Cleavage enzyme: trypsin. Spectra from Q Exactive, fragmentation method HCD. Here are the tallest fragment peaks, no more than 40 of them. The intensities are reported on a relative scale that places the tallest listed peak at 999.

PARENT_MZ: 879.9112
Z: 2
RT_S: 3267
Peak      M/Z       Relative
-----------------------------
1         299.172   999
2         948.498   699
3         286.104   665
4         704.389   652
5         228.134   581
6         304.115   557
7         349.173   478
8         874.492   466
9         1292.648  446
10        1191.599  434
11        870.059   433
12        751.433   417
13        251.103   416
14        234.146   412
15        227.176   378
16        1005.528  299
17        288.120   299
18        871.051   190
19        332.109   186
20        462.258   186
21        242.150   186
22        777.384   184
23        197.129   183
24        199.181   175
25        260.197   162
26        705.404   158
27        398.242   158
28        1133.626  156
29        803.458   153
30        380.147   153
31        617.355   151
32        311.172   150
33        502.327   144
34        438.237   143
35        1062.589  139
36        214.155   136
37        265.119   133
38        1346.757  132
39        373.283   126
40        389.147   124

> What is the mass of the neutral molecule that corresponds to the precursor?
Computed: 1757.808 Da. Method: (m/z − 1.00728) × 2.

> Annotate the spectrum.
* 260.20 = y2
* 373.28 = y3
* 502.33 = y4
* 617.36 = y5
* 704.39 = y6
* 803.46 = y7
* 874.49 = y8
* 1005.53 = y9
* 1191.60 = y11
* 1292.65 = y12
* 304.12 = b3
* 286.10 = b3-H2O
* 288.12 = internal-TGE
* 332.11 = internal-SDE
* 380.15 = internal-TDY

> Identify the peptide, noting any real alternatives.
{"STDYTGEMAVSDEILK": "confident, 99%"}

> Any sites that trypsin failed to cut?
It has none.

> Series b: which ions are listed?
b3.

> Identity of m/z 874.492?
The m/z 874.492 peak is y8, meaning the last 8 residues (AVSDEILK), charge 1+.